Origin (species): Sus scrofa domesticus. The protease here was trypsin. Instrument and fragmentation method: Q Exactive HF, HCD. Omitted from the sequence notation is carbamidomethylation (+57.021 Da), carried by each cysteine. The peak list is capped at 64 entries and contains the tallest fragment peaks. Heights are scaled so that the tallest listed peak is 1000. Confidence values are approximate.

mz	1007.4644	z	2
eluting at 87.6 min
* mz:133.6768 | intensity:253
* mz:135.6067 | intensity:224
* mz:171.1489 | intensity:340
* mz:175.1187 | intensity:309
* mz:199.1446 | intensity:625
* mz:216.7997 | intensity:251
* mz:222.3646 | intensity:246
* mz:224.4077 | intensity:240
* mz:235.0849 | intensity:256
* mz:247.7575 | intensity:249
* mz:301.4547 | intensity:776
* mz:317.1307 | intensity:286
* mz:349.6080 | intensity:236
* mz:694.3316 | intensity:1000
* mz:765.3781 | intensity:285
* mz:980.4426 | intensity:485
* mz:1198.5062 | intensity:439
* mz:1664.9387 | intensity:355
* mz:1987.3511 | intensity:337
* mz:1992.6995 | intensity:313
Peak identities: a2 at 171.15; y1 at 175.12; b2 at 199.14; y5 at 694.33; y6 at 765.38; y8 at 980.44
Candidates, best first:
1. VVLCGGTESMSQAPYCVR (0.90)
Monoisotopic mass: 2012.9118 Da
Explained intensity: 41%
Bonds covered: 5 of 17
Protein match: Acetyl-CoA acyltransferase 2 (ACAA2, A0A8D0NUH5)
Measured neutral mass: 2012.914 Da